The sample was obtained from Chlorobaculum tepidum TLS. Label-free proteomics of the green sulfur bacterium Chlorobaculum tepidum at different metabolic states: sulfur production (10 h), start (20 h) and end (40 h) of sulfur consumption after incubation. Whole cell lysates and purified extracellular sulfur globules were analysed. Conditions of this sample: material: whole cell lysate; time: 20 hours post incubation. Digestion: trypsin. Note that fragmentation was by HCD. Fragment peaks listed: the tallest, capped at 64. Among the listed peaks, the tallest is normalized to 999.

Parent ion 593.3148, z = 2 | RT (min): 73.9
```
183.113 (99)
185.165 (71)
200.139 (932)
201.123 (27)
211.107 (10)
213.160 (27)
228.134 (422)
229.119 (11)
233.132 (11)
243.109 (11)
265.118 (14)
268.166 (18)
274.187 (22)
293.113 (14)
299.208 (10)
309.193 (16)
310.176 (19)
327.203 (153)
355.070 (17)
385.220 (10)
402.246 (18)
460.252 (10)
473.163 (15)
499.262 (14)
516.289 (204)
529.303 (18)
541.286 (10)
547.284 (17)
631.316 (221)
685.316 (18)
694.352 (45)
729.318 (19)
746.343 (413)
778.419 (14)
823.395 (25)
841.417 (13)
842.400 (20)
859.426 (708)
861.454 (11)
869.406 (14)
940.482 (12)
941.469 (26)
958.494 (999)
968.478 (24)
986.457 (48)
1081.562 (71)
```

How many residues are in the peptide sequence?
Peptide length = 10 residues.

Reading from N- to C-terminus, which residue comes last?
R = arginine.

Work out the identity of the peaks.
185.165 internal-IV-CO | 200.139 a2 | 211.107 b2-NH3 | 213.160 internal-IV | 228.134 b2 | 229.119 internal-ID | 243.109 internal-NQ | 274.187 y2 | 299.208 a3 | 309.193 b3-H2O | 310.176 b3-NH3 | 327.203 b3 | 385.220 y3-NH3 | 402.246 y3 | 473.163 internal-DDNQ | 499.262 y4-NH3 | 516.289 y4 | 631.316 y5 | 729.318 y6-NH3 | 746.343 y6 | 841.417 y7-H2O | 842.400 y7-NH3 | 859.426 y7 | 940.482 y8-H2O | 941.469 y8-NH3 | 958.494 y8

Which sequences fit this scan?
NIVIDDNQVR (99%)
Likely interfering peptide: SIYEFSNQAK, charge 2, m/z 593.79; its peaks: 201.123 b2 | 460.252 y4 | 547.284 y5 | 694.352 y6 | 823.395 y7 | 986.457 y8